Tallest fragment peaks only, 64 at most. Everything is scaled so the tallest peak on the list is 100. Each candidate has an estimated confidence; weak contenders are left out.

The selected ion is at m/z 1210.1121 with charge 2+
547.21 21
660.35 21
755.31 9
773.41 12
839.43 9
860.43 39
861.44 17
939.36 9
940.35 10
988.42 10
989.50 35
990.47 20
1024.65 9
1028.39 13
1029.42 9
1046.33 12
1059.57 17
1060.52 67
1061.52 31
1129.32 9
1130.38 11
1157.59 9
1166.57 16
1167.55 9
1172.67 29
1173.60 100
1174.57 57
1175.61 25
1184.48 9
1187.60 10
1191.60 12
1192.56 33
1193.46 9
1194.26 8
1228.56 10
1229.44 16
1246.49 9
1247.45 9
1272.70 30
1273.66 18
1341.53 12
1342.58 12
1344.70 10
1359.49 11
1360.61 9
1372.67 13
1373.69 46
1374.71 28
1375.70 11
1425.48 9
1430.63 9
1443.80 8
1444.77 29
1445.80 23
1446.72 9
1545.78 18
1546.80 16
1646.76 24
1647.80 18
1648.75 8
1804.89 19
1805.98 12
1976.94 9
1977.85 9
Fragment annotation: 547.21 [y5] | 660.35 [y6] | 773.41 [y7] | 860.43 [y8] | 989.50 [y9] | 1060.52 [y10] | 1173.60 [y11] | 1272.70 [y12] | 1373.69 [y13] | 1444.77 [y14] | 1545.78 [y15] | 1804.89 [y18] | 1976.94 [y20] | 1024.65 [y21^2] | 1046.33 [b12] | 1246.49 [b14] | 1359.49 [b15] | 1430.63 [b16] | 1028.39 [b12-18] | 1129.32 [b13-18] | 1130.38 [b13-17] | 1228.56 [b14-18] | 1229.44 [b14-17] | 1341.53 [b15-18] | 755.31 [b9-18 or y7-18] | 1646.76 [y16 or b18] | 861.44 [y8 13C] | 990.47 [y9 13C] | 1029.42 [b12-18 13C] | 1061.52 [y10 13C] | 1174.57 [y11 13C] | 1247.45 [b14 13C] | 1273.66 [y12 13C] | 1360.61 [b15 13C] | 1374.71 [y13 13C] | 1445.80 [y14 13C] | 1546.80 [y15 13C] | 1805.98 [y18 13C] | 1977.85 [y20 13C]
Call: ANDAAGDGTTTATVLAQ(+0.98)SIITEGLK (very likely)
Formula: C101H171N27O41; Calculated monoisotopic mass: 2418.2126 Da; Mass error: -1.2 ppm; Explained intensity: 73%; Cleavages seen: 14 of 24

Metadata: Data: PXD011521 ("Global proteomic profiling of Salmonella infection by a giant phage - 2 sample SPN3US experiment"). The protease used was trypsin. Measurements were performed with LTQ Orbitrap Velos as the instrument. Fragment masses are of low resolution, good to about 0.5 m/z.